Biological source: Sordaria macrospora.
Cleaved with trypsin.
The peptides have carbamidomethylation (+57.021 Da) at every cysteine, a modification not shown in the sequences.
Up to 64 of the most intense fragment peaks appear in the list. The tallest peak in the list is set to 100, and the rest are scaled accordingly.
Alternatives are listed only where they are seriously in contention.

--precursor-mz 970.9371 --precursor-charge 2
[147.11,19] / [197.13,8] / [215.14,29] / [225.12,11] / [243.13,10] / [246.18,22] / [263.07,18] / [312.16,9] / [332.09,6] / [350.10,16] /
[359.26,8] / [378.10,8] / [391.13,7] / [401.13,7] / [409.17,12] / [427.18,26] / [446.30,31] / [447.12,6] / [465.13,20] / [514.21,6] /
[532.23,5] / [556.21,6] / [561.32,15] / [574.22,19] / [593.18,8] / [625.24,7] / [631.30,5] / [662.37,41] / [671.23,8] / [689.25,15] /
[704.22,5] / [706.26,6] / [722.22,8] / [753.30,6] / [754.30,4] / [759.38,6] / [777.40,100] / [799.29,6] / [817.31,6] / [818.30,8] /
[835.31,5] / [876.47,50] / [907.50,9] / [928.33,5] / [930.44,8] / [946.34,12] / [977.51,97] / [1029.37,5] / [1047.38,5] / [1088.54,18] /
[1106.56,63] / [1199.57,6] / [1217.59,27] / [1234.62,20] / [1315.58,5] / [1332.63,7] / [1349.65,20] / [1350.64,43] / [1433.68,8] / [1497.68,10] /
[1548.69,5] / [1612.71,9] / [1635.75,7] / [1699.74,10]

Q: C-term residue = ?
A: Lysine, i.e. K.

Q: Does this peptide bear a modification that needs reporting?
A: Yes, the following: oxidation on M5.

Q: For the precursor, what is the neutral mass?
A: Evaluating 2 × (m/z − 1.00728) gives 1939.860 Da.

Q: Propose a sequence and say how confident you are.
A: ELSDM[Oxidation]DQETVDTDSLVK
ID confidence: confident, 99%

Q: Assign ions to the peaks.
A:
ion	m/z
y1	147.11
a2	215.14
b2-H2O	225.12
b2	243.13
y2	246.18
int DM[Oxidation]	263.07
b3-H2O	312.16
int SDM[Oxidation]-H2O	332.09
int SDM[Oxidation]	350.10
y3	359.26
int DM[Oxidation]D	378.10
int M[Oxidation]DQ	391.13
b4-H2O	427.18
y4	446.30
int SDM[Oxidation]D	465.13
y5	561.32
b5-H2O	574.22
y6	662.37
b6-H2O	689.25
y7-H2O	759.38
y7	777.40
b7-H2O	817.31
b7	835.31
y8	876.47
b8-H2O	946.34
y9	977.51
y10-H2O	1088.54
y10	1106.56
y11-NH3	1217.59
y11	1234.62
y12	1349.65

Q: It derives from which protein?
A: Spo76 protein (SPO76, Q9UVY6), residues 56 to 72.

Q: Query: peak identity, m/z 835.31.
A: The ion observed at m/z 835.31 is b7. It represents the first 7 residues (ELSDMDQ), charge 1+.

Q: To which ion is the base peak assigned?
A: The signal at m/z 777.40 corresponds to y7, namely the last 7 residues (DTDSLVK), charge 1+.

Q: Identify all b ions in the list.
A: b2 and b7.